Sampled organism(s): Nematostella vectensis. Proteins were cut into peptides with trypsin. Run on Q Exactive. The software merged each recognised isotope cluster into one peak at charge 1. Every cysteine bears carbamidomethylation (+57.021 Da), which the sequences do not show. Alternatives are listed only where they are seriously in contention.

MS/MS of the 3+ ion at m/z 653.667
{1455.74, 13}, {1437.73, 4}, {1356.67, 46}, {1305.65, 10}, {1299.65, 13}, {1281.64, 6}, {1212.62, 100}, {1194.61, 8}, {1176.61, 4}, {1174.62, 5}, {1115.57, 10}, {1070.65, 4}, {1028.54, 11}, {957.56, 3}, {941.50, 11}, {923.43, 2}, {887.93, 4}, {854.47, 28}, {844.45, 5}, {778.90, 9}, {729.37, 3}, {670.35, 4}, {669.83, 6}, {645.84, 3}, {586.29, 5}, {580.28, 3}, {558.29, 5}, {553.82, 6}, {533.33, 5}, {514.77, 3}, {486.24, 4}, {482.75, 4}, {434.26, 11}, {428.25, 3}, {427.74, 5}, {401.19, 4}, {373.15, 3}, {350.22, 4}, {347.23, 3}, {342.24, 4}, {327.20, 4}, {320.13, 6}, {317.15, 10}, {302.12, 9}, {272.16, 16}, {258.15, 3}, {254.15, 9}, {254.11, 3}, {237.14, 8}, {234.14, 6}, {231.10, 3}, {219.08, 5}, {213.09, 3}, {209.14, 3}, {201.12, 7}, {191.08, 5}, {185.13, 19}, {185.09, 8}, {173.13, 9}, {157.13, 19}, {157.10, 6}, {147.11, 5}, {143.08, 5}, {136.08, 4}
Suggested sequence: LASMTVGSPSSSPSHVSLSK (99%)
Theoretical neutral mass: 1957.9779 Da | Backbone bonds with an ion: 16 of 19 | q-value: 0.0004 | Protein's organism: Nematostella vectensis
Fragment ions: 147.11 is y1; 157.10 is int. VG; 157.13 is a2; 173.13 is int. TV-CO; 185.09 is int. SP; 185.13 is b2; 191.08 is int. SM-CO; 201.12 is int. TV; 209.14 is int. HV-CO; 219.08 is int. SM; 234.14 is y2; 237.14 is int. HV; 254.15 is b3-H2O; 258.15 is int. TVG; 272.16 is b3; 302.12 is int. SMT-H2O; 320.13 is int. SMT; 347.23 is y3; 427.74 is y8 2+; 434.26 is y4; 486.24 is b5-H2O; 514.77 is y10 2+; 533.33 is y5; 558.29 is y11 2+; 669.83 is y14-H2O 2+; 778.90 is y16 2+; 854.47 is y8; 887.93 is y18 2+; 941.50 is y9; 1028.54 is y10; 1115.57 is y11; 1194.61 is y12-H2O; 1212.62 is y12; 1281.64 is y13-H2O; 1299.65 is y13; 1356.67 is y14; 1437.73 is y15-H2O; 1455.74 is y15